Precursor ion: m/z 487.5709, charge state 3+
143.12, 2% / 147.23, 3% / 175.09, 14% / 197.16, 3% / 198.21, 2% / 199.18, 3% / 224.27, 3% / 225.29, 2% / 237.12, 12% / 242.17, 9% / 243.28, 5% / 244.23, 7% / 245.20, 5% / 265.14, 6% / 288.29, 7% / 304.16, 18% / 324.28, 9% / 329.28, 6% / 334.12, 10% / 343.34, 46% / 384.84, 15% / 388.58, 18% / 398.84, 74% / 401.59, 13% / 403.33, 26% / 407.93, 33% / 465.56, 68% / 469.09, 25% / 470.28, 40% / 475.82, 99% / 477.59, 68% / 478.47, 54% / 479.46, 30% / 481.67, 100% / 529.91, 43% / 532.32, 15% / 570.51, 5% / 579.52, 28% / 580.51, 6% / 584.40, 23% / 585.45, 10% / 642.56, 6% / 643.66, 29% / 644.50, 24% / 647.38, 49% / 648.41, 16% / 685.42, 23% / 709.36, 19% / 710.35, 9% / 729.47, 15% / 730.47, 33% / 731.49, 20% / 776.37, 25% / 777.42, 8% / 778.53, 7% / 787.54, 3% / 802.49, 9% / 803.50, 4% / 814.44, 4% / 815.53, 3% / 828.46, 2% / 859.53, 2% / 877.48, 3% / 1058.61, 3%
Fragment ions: prec-H2O(3+) 481.67, y7(2+) 465.56, b6 647.38, y5(2+) 343.34, y6(2+) 407.93, b7 776.37, y5 685.42, b7(2+) 388.58, b6 isotope 648.41, b5 532.32, b6(2+) 324.28, b7 isotope 777.42, b3-NH3 329.28, y6 814.44, y1 147.23, y3(2+) 199.18
Ranking:
1) GC(+57.02)KSVDEC(+57.02)KLHK - 95%
PTMs: carbamidomethylation on C2 and carbamidomethylation on C8
Molecular formula: C59H101N19O20S2
Calculated monoisotopic mass: 1459.6912 Da
Error: -0.2 ppm
Bond coverage: 5 of 11
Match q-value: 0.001
Protein match: Zinc finger protein 675 (ZNF675, Q8TD23)
Taxon: Homo sapiens
Residues whose order the peaks leave open: G1-V5, C8-K9, L10-H11

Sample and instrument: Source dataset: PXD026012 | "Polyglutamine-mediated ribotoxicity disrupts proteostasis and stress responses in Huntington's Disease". Organisms in this study: Homo sapiens and Mus musculus. Experimental condition: method: CID, ion trap MS/MS peak list (MaxQuant). Proteins were cut into peptides with trypsin. Fragments were measured at unit resolution, so match them within 0.5 m/z.